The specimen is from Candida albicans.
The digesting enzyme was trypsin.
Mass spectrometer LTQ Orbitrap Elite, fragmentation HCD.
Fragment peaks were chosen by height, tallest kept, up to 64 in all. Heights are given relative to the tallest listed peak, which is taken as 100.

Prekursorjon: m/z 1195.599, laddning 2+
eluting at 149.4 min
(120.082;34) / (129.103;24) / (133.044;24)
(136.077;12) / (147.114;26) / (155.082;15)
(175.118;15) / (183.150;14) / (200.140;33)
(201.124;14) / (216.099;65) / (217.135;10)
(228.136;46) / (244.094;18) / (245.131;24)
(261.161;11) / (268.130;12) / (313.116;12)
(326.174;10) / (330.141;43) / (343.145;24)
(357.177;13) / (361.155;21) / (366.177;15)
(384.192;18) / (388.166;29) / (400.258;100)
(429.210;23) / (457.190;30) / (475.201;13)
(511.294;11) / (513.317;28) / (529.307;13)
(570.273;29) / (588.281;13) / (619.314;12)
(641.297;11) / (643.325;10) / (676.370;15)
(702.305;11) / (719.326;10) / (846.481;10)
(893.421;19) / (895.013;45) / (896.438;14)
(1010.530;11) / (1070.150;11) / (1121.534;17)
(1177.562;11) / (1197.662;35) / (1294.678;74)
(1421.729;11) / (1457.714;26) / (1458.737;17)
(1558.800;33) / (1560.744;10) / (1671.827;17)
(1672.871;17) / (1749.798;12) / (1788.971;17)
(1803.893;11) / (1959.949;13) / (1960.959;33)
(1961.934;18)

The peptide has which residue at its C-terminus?
K (lysine).

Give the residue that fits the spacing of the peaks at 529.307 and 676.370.
The residue mass of phenylalanine (F) is 147.068, which matches the gap of 147.063.

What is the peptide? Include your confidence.
NLC[Carbamidomethyl]SIMITYPSTYGLFEPGVK 99%

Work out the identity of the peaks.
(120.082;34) imm(F) / (129.103;24) y1-H2O+ / (133.044;24) imm(C(cam))
(136.077;12) imm(Y) / (147.114;26) y1+ / (155.082;15) internal PG
(175.118;15) ? / (183.150;14) ? / (200.140;33) a2+
(201.124;14) internal SI / (216.099;65) ? / (217.135;10) ?
(228.136;46) b2+ / (244.094;18) ? / (245.131;24) ?
(261.161;11) internal LF / (268.130;12) ? / (313.116;12) ?
(326.174;10) ? / (330.141;43) ? / (343.145;24) internal LC[Carbamidomethyl]S-H2O
(357.177;13) ? / (361.155;21) internal LC[Carbamidomethyl]S / (366.177;15) ?
(384.192;18) ? / (388.166;29) b3+ / (400.258;100) y4+
(429.210;23) ? / (457.190;30) b4-H2O+ / (475.201;13) b4+
(511.294;11) y5-H2O+ / (513.317;28) ? / (529.307;13) y5+
(570.273;29) b5-H2O+ / (588.281;13) b5+ / (619.314;12) internal PSTYGL
(641.297;11) ? / (643.325;10) ? / (676.370;15) y6+
(702.305;11) b6-NH3+ / (719.326;10) b6+ / (846.481;10) y8+
(893.421;19) ? / (895.013;45) ? / (896.438;14) ?
(1010.530;11) ? / (1070.150;11) ? / (1121.534;17) ?
(1177.562;11) ? / (1197.662;35) ? / (1294.678;74) y12+
(1421.729;11) ? / (1457.714;26) ? / (1458.737;17) ?
(1558.800;33) y14+ / (1560.744;10) ? / (1671.827;17) ?
(1672.871;17) ? / (1749.798;12) ? / (1788.971;17) ?
(1803.893;11) ? / (1959.949;13) ? / (1960.959;33) ?
(1961.934;18) ?

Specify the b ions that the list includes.
b2, b3, b4, b5 and b6.

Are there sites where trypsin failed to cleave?
None.

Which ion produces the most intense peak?
m/z: 400.258 | Ion: y4+ | Description: the last 4 residues (PGVK), charge 1+

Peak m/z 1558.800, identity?
Ion y14+ is the peak at m/z 1558.800: the last 14 residues (TYPSTYGLFEPGVK), charge 1+.